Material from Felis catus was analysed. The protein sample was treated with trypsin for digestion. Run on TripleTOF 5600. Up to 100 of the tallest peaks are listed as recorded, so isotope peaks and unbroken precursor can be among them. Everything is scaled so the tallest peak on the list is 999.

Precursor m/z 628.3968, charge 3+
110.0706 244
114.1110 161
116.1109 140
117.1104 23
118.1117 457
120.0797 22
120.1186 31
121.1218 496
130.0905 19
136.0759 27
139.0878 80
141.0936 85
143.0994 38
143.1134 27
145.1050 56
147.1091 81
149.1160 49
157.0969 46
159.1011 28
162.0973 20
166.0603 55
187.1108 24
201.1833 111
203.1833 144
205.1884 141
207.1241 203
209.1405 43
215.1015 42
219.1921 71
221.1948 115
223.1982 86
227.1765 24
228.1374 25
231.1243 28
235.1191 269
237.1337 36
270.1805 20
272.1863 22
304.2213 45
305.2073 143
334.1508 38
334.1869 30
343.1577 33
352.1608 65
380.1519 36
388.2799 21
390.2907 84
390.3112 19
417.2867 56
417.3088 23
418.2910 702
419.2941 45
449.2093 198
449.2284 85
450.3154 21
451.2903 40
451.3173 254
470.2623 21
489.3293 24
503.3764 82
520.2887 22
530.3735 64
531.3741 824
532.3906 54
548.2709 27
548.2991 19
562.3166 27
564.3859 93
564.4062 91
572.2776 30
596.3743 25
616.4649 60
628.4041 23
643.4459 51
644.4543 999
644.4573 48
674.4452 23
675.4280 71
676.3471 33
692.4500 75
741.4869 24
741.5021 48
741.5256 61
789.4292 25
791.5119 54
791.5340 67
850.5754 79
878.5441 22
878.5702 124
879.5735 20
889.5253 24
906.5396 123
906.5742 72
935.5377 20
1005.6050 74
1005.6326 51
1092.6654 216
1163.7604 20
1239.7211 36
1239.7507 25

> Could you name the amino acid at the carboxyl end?
K = lysine.

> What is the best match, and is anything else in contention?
{"[+304.2054]-LILPHVDVQLK[+304.2054]": "very high"}

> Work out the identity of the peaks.
immonium H 110.0706; reporter ion 114.1110; reporter ion 116.1109; reporter ion 117.1104; reporter ion 118.1117; reporter ion 120.1186; reporter ion 121.1218; int PHV 334.1869; int HVD 352.1608; b_1 418.2910; b_1+i 419.2941; y_1 451.3173; b_6²⁺ 489.3293; a_2 503.3764; b_2 531.3741; y_2 564.4062; b_8²⁺ 596.3743; a_3 616.4649; precursor³⁺ 628.4041; b_3 644.4573; y_3-H2O 674.4452; y_3-NH3 675.4280; y_3 692.4500; b_4 741.5256; y_4 791.5340; a_5 850.5754; b_5 878.5702; b_5+i 879.5735; y_5-NH3 889.5253; y_5 906.5396; y_6 1005.6326; b_7 1092.6654; y_8 1239.7507

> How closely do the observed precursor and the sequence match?
The calculated m/z equals 628.4028; accordingly, the error equals -9.5 ppm.

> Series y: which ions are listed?
y1, y2, y3, y4, y5, y6 and y8.

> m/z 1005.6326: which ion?
The signal at m/z 1005.6326 corresponds to y_6, namely the last 6 residues (VDVQLK), charge 1+.